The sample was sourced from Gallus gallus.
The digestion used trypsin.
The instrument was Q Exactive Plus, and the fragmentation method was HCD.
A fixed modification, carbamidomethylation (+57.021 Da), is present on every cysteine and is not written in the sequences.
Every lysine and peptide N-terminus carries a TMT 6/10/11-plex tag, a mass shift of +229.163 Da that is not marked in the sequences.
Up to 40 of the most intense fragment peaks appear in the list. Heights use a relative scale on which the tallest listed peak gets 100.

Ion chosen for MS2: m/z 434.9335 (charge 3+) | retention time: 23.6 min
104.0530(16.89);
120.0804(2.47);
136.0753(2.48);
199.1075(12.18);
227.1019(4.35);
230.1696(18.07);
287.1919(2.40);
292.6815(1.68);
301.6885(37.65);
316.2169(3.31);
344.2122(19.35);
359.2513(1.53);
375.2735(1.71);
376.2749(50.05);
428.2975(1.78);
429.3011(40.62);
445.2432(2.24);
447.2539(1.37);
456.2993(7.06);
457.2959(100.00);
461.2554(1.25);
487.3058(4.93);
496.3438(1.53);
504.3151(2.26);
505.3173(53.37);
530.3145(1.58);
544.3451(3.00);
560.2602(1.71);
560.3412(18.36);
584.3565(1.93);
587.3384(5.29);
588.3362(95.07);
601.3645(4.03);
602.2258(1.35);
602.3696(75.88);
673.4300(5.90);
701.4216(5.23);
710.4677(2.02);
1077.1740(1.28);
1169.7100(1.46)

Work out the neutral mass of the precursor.
From (m/z − 1.00728) × 3 we get 1301.779 Da.

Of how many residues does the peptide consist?
The peptide has 8 residues.

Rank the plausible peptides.
GGIMIPEK (0.99)

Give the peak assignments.
imm M = 104.0530; int(PE-28) = 199.1075; int(PE) = 227.1019; whole tag = 230.1696; b1 = 287.1919; y3-18^2 = 292.6815; y3^2 = 301.6885; a2 = 316.2169; b2 = 344.2122; y1-17 = 359.2513; y1 = 376.2749; a3 = 429.3011; b3 = 457.2959; y2-18 = 487.3058; y2 = 505.3173; a4 = 560.3412; y3-18 = 584.3565; b4 = 588.3362; y3 = 602.3696; a5 = 673.4300; b5 = 701.4216

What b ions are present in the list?
b1, b2, b3, b4 and b5.

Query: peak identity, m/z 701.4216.
Peak m/z 701.4216 -> b5: the first 5 residues (GGIMI), charge 1+.

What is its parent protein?
10 kDa heat shock protein, mitochondrial (HSPE1, A0A8V0YR61), residues 173 to 180 (not unique: other genes encoding it, 1).

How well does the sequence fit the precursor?
The error is +0.3 ppm, given a calculated m/z of 434.9334.